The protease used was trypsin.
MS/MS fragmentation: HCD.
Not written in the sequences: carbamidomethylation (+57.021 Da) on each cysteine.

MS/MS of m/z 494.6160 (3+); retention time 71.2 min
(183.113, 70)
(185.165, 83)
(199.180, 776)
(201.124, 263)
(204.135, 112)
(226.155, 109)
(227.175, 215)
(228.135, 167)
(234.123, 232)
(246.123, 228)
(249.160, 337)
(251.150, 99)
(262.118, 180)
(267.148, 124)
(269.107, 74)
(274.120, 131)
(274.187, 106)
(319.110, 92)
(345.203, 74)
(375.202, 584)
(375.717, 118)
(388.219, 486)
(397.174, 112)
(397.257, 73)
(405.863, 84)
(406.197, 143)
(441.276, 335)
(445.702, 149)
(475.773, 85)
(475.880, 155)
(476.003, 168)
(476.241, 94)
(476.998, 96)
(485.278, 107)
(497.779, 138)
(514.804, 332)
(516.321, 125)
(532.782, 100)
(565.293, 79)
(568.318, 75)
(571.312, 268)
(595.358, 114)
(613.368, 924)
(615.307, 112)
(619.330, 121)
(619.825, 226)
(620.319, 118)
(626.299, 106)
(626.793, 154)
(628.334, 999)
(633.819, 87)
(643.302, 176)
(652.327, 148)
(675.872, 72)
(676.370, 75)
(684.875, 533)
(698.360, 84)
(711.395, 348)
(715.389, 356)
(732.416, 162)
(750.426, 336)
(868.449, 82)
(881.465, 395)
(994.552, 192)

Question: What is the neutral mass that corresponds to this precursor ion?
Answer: The m/z less the proton mass (1.00728), all multiplied by 3, is 1480.826 Da.

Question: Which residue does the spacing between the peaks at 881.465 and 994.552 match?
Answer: The residue matching the gap of 113.087 is leucine or isoleucine (L/I), residue mass 113.084.

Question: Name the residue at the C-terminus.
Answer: Lysine [K].

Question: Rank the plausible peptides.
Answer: ILNFLMHPKPSGK
How sure: confident, 99%
Not ruled out: none in contention

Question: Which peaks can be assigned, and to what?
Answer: y11 2+ at 628.334; y6 at 613.368; a2 at 199.180; internal-LNF at 375.202; y12 2+ at 684.875; y4 at 388.219; y8 at 881.465; b6-NH3 at 715.389; y7 at 750.426; y10 2+ at 571.312; internal-NF-CO at 234.123; y11-NH3 2+ at 619.825; b2 at 227.175; y9 at 994.552; internal-NF at 262.118; internal-LN at 228.135; b6 at 732.416; y9 2+ at 497.779; y11-H2O 2+ at 619.330; y7 2+ at 375.717; y6-H2O at 595.358; y2 at 204.135; internal-PK at 226.155; y12-NH3 2+ at 676.370; internal-MH at 269.107; y12-H2O 2+ at 675.872

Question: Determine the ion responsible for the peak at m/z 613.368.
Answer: The peak at m/z 613.368 comes from y6, that is, the last 6 residues (PKPSGK), charge 1+.

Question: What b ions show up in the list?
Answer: b2 and b6.

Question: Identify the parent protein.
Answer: Protein DEK (DEK, P35659), residues 179 to 191.